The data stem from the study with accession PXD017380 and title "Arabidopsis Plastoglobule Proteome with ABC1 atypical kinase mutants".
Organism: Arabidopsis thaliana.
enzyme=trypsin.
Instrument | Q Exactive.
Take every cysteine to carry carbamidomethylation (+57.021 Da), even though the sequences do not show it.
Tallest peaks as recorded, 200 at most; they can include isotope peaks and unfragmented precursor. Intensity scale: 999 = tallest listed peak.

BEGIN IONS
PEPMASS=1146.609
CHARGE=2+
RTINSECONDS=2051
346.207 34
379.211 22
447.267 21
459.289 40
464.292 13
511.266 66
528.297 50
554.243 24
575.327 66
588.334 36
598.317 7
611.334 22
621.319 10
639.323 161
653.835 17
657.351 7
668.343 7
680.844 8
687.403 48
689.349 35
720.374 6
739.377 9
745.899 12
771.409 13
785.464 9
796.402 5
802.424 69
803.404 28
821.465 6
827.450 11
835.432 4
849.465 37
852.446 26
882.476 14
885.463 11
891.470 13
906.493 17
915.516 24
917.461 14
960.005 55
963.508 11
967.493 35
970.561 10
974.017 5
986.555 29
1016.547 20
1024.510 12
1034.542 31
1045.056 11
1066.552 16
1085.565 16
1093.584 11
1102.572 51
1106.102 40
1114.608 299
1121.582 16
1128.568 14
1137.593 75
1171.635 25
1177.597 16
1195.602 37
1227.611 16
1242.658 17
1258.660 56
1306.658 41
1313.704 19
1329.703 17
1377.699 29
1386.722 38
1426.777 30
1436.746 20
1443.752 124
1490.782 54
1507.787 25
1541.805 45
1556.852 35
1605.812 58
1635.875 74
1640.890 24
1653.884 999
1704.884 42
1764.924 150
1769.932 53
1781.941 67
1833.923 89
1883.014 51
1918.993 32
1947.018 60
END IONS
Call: IM(ox)IHQPLGGASGQAIDVEIQAK
Match confidence: 99%
PTMs: oxidation on M2 | Calculated mass: 2291.1944 Da | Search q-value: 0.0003 | Observed mass: 2291.203 Da | Residues whose order the peaks leave open: I1-M2, Q20-K22
Labelled peaks: y3 (346.207), y4 (459.289), y5 (588.334), y6 (687.403), y7 (802.424), y8 (915.516), y9 (986.555), y10 (1114.608), y11 (1171.635), y12 (1258.660), y13 (1329.703), y14 (1386.722), y15 (1443.752), y16 (1556.852), y17 (1653.884), y17(2+) (827.450), y18 (1781.941), y18(2+) (891.470), y19 (1918.993), y19(2+) (960.005), y20(2+) (1016.547), b4 (511.266), b5 (639.323), b7 (849.465), b8 (906.493), b9 (963.508), b10 (1034.542), b11 (1121.582), b13 (1306.658), b13(2+) (653.835), b14 (1377.699), b14(2+) (689.349), b15 (1490.782), b15(2+) (745.899), b16 (1605.812), b16(2+) (803.404), b17 (1704.884), b18 (1833.923), b18(2+) (917.461), b19 (1947.018), b19(2+) (974.017), y17-18 (1635.875), y18-17 (1764.924), y18-18(2+) (882.476), b5-64 (575.327), b5-18 (621.319), b7-64 (785.464), b13-64 (1242.658), b14-64 (1313.704), b14-17(2+) (680.844), b15-64 (1426.777), b16-64 (1541.805), b19-64 (1883.014), a5 (611.334), a11 (1093.584), prec-18(2+) (1137.593), IHQ internal (379.211)